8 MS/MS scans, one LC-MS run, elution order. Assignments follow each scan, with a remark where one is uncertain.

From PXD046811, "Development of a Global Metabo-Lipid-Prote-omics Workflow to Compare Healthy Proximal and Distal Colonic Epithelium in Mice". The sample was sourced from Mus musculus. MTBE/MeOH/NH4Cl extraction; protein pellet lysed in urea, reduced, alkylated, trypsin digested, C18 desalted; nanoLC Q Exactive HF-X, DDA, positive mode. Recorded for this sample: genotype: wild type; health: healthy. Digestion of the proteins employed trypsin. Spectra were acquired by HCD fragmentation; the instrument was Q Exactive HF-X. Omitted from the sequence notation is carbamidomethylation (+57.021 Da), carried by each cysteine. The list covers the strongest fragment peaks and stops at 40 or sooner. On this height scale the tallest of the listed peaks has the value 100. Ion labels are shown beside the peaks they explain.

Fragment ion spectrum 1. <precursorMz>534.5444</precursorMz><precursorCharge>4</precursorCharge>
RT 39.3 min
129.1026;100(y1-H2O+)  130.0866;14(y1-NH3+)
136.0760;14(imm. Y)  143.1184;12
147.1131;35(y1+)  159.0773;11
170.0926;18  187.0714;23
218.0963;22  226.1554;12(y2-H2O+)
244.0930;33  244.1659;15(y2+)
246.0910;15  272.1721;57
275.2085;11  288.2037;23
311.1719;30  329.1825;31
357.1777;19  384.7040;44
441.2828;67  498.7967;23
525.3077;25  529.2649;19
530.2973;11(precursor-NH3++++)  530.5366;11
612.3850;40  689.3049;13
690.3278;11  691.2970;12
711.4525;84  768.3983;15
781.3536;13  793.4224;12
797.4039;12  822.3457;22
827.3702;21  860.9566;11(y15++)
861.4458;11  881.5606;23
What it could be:
  KTGKPMINLYTDKDTGKPK (60%)

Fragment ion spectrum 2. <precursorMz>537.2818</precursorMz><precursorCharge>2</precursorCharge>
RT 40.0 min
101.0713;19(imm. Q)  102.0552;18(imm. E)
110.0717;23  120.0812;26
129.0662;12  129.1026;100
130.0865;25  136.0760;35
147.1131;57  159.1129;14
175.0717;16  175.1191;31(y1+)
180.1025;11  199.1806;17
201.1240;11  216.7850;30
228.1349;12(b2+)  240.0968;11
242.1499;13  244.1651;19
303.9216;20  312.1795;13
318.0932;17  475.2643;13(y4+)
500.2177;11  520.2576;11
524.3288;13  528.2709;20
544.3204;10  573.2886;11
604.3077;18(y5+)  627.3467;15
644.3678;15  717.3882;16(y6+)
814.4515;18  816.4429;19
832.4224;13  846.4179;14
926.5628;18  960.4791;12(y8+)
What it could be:
  LNELEAQTR (99%)
Precursor mass error: -2.1 ppm | Intensity explained: 18% | Bonds covered: 6 of 8

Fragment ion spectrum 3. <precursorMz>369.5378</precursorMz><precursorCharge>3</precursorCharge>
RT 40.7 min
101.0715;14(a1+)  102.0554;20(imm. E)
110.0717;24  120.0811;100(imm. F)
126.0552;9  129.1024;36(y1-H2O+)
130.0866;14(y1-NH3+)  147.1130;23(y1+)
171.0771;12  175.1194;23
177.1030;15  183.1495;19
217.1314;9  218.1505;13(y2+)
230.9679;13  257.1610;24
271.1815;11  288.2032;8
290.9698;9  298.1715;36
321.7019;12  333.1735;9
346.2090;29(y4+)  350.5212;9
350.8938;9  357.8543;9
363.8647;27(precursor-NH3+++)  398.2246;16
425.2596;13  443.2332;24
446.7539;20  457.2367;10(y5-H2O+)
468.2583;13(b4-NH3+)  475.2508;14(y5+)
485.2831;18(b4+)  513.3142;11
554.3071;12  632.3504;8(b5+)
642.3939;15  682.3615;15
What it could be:
  QRLSFEGAAK (99%)
Precursor mass error: +3.2 ppm | Intensity explained: 47% | Bonds covered: 5 of 9 | Species: Mus musculus

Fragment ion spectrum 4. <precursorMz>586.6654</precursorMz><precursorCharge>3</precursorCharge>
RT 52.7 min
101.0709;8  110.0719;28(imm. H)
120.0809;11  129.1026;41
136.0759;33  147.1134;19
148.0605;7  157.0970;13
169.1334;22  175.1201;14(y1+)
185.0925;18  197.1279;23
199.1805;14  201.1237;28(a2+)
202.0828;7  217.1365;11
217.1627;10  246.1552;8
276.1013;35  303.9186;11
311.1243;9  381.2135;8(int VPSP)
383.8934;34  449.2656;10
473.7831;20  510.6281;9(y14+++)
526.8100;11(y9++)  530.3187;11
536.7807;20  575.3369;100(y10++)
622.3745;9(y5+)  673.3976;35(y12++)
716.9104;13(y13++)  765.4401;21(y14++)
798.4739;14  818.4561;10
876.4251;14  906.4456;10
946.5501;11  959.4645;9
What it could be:
  EVPSPVPPPHVPPRPR (90%)
Precursor mass error: +0.4 ppm | Intensity explained: 37% | Bonds covered: 7 of 15 | Species: Mus musculus

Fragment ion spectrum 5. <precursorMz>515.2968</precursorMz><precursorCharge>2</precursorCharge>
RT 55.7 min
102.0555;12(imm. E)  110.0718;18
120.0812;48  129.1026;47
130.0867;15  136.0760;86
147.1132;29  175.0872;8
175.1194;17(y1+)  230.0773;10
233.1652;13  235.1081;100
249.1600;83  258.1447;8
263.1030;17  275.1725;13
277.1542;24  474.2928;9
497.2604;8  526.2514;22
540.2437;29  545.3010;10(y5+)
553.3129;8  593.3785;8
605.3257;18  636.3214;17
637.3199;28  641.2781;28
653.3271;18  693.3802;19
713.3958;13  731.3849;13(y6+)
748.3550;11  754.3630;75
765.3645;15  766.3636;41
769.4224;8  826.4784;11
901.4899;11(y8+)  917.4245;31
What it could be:
  KGIWLEAGR (90%)
Precursor mass error: +2.3 ppm | Intensity explained: 6% | Bonds covered: 4 of 8 | Species: Mus musculus

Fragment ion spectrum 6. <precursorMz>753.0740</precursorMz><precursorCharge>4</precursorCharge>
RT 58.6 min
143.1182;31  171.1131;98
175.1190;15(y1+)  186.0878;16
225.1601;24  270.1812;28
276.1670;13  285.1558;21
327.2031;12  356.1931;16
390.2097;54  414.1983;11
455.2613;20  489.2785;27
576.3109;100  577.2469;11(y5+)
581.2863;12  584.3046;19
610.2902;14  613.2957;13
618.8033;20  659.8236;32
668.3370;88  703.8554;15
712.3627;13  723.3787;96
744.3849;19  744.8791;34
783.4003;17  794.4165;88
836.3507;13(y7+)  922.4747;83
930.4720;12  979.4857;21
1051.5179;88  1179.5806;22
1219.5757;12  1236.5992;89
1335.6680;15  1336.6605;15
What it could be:
  LHGHLYM(+15.99)PGQEFTNDCEQCVCNAGR (60%)
Likely also present: VAVGQEQAFSVNTR, 2+, precursor 753.39. Ions: b2+ 171.1131, b3+ 270.1812, y2+ 276.1670, b4+ 327.2031, y3+ 390.2097, b5+ 455.2613, y4+ 489.2785, y5+ 576.3109, b6+ 584.3046, b7+ 712.3627, y6+ 723.3787, b8+ 783.4003, y7+ 794.4165, y8+ 922.4747, b9+ 930.4720, y9+ 1051.5179, y10+ 1179.5806, y11+ 1236.5992, y12+ 1335.6680

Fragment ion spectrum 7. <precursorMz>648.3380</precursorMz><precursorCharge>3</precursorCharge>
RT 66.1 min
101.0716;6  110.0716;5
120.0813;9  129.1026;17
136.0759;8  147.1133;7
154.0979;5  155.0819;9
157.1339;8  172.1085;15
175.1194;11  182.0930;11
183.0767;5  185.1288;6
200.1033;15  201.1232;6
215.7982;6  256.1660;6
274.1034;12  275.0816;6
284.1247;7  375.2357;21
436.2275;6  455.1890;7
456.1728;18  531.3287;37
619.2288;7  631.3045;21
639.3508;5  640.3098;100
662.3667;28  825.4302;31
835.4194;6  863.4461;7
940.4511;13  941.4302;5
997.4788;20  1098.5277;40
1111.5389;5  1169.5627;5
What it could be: no peptide assigned
A peptide near this m/z would explain some peaks: QATGDYMGVSLR, 2+, precursor 649.31. Ions: y1+ 175.1194, b2+ 200.1033, y3+ 375.2357, y5+ 531.3287, y6+ 662.3667, y7+ 825.4302, y8+ 940.4511, y9+ 997.4788, y10+ 1098.5277, y11+ 1169.5627

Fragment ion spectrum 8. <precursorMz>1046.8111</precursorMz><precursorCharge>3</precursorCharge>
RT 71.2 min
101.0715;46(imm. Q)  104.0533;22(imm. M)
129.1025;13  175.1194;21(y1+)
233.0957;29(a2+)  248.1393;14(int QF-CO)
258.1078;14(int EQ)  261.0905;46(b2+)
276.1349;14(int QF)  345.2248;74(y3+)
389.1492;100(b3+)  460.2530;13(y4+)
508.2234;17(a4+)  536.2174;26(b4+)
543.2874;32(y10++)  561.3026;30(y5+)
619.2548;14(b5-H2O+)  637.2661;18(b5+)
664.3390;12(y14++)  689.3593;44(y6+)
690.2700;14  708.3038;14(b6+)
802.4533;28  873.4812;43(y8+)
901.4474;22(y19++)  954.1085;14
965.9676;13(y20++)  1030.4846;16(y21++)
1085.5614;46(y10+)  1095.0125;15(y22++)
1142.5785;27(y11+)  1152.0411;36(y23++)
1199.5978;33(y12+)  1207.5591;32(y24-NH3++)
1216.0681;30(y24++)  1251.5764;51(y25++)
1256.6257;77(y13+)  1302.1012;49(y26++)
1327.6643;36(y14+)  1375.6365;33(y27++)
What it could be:
  MEQFTAQNEEEKTGGMAGGGPDALQTDGLR (99%)
Precursor mass error: +2.7 ppm | Intensity explained: 94% | Bonds covered: 21 of 29 | Species: Mus musculus